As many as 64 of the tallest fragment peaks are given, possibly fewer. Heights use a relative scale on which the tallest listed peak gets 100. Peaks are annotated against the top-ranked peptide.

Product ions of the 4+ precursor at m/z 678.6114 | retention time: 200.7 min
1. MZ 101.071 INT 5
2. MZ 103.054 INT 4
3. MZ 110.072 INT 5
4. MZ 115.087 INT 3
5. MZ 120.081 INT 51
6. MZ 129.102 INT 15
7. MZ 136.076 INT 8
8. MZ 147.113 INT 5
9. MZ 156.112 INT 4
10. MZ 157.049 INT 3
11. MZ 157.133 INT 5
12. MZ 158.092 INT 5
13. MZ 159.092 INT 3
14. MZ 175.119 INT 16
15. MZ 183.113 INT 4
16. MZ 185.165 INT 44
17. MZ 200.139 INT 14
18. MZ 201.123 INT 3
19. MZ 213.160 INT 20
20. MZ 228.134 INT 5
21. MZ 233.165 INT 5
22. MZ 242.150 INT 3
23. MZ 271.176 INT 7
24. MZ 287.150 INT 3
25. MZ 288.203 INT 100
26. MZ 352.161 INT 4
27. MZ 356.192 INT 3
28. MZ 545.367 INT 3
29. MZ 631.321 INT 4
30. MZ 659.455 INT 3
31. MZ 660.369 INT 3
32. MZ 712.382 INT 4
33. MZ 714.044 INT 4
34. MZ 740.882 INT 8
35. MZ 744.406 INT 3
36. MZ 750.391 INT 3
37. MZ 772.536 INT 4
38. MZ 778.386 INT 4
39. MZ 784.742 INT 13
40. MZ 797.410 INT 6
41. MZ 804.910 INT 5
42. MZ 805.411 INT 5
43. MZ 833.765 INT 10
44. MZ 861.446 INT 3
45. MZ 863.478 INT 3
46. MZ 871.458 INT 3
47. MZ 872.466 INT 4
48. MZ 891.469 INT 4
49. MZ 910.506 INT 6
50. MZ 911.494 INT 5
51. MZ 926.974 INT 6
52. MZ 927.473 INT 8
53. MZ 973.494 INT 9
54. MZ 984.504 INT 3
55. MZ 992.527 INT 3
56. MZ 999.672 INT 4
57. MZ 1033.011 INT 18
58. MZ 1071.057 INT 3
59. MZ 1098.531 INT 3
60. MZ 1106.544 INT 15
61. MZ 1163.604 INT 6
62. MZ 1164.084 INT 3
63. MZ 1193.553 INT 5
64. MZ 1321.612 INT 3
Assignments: y2 (288.203) | Imm-F (120.081) | a2 (185.165) | b2 (213.160) | y1 (175.119) | y20³⁺ (784.742) | y21³⁺ (833.765) | y9 (973.494) | Imm-Y (136.076) | y13²⁺ (740.882) | y2-NH3 (271.176) | Imm-Q (101.071) | y14²⁺ isotope (805.411) | y1-NH3 (158.092) | y14²⁺ (804.910) | internal TV-H2O (183.113) | b7 (891.469) | y18³⁺ (714.044) | internal PDRYV (631.321) | y17²⁺ (992.527) | internal TV (201.123) | y22³⁺ (871.458) | y6 (660.369) | y15²⁺ (861.446) | internal LQ (242.150) | internal PDRYVL (744.406) | a7 (863.478) | b6-NH3²⁺ (356.192)
Call: VLFPDRYVLQGFFRPSETVGDLR
Match probability: 99%
Modifications: none
Formula: C126H191N33O34
Calculated monoisotopic mass: 2710.4231 Da
Cleavages seen: 13 of 22
Protein: Tether containing UBX domain for GLUT4 (ASPSCR1, Q9BZE9)
Position in protein: 395-417
Species: Homo sapiens
Neutral mass: 2710.416 Da
Residues whose order the peaks leave open: P4-D5, G11-R14, P15-E17, T18-D21

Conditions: The sample was prepared from Homo sapiens. Proteolysis: trypsin. Peptide fragmentation: HCD.